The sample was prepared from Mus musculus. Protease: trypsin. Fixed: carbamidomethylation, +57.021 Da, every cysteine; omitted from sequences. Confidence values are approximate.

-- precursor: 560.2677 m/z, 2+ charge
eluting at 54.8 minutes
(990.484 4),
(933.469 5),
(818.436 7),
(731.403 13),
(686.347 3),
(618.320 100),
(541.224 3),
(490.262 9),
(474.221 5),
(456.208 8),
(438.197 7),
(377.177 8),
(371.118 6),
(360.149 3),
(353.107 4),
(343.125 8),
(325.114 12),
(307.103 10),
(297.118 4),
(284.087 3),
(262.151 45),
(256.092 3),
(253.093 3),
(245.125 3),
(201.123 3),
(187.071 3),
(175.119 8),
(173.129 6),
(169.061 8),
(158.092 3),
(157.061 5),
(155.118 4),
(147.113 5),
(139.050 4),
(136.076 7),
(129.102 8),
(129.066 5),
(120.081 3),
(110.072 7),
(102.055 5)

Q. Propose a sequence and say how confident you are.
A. EGS[+27.9949]SIGAIDSR, very likely

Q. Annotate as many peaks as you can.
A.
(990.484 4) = y10,
(933.469 5) = y9,
(818.436 7) = y8,
(731.403 13) = y7,
(686.347 3) = ?,
(618.320 100) = y6,
(541.224 3) = b6-H2O,
(490.262 9) = y4,
(474.221 5) = ?,
(456.208 8) = ?,
(438.197 7) = ?,
(377.177 8) = y3,
(371.118 6) = b4-H2O,
(360.149 3) = y3-NH3,
(353.107 4) = ?,
(343.125 8) = ?,
(325.114 12) = ?,
(307.103 10) = ?,
(297.118 4) = ?,
(284.087 3) = b3-H2O,
(262.151 45) = y2,
(256.092 3) = ?,
(253.093 3) = ?,
(245.125 3) = y2-NH3,
(201.123 3) = internal-SI,
(187.071 3) = b2,
(175.119 8) = y1,
(173.129 6) = internal-SI-CO,
(169.061 8) = b2-H2O,
(158.092 3) = y1-NH3,
(157.061 5) = ?,
(155.118 4) = ?,
(147.113 5) = ?,
(139.050 4) = ?,
(136.076 7) = ?,
(129.102 8) = ?,
(129.066 5) = internal-GA,
(120.081 3) = ?,
(110.072 7) = ?,
(102.055 5) = a1

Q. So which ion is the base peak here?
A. The ion observed at m/z 618.320 is y6. It represents the last 6 residues (GAIDSR), charge 1+.

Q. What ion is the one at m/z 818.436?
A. m/z 818.436 represents y8, namely the last 8 residues (SIGAIDSR), charge 1+.